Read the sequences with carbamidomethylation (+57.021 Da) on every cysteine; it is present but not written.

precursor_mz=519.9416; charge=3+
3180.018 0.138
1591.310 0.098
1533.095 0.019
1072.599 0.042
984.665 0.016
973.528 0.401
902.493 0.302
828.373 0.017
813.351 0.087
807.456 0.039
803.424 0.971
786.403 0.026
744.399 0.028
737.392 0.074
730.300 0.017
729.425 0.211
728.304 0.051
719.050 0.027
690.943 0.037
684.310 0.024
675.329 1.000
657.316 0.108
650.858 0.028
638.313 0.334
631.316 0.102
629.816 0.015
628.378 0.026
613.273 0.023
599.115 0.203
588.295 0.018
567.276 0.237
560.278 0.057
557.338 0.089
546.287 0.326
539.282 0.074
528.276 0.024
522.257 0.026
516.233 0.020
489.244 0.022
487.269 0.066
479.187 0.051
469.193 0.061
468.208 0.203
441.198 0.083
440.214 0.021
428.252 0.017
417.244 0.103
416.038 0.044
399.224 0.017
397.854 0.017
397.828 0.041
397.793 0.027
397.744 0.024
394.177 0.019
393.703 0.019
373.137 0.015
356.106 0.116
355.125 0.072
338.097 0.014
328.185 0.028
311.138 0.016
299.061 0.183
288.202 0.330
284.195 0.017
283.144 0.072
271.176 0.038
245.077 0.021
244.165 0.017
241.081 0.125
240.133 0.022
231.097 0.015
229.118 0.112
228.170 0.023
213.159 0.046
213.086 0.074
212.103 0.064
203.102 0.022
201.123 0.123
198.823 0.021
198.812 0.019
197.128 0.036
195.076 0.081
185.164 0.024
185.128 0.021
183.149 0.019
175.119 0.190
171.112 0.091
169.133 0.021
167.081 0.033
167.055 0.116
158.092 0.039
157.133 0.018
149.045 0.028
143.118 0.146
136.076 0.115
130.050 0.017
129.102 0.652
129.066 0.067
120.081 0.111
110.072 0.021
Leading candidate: QEDLVAVKEEELR (99%)
Modified residues: none | Formula: C66H112N18O25 | Precursor mass error: -1.0 ppm | Explained intensity: 61% | Measured neutral mass: 1556.803 Da
Annotated peaks: internal-VA-CO at 143.118, y1-NH3+ at 158.092, internal-VA at 171.112, y1+ at 175.119, internal-LV-CO at 185.164, internal-DL-CO at 201.123, internal-LV at 213.159, internal-VK at 228.170, internal-DL at 229.118, b2-NH3+ at 241.081, internal-ED at 245.077, y2-NH3+ at 271.176, internal-LVA at 284.195, y2+ at 288.202, internal-DLV at 328.185, b3-H2O+ at 355.125, b3-NH3+ at 356.106, b3+ at 373.137, y6-NH3++ at 393.703, internal-DLVA at 399.224, y3+ at 417.244, internal-AVKE at 428.252, b4-H2O+ at 468.208, b4-NH3+ at 469.193, y8++ at 487.269, internal-KEEE at 516.233, y4-H2O+ at 528.276, y4+ at 546.287, b5-H2O+ at 567.276, b6-H2O+ at 638.313, y11++ at 650.858, y5-H2O+ at 657.316, y5+ at 675.329, y6-NH3+ at 786.403, y6+ at 803.424, y7+ at 902.493, y8+ at 973.528, y9+ at 1072.599
Looks chimeric with: HQAFEAELAANAER, 3+, precursor 519.59. Ions: y4+ at 489.244, y5+ at 560.278, b5+ at 613.273, y6+ at 631.316, b6+ at 684.310, y7+ at 744.399, b7+ at 813.351

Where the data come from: Sample origin: Schistosoma mansoni. Sample details: material: esophageal fragment of adult worm; time: adult, 45 days after mouse infection. Digestion enzyme: trypsin. The mass spectrometer used for acquisition was Q Exactive HF.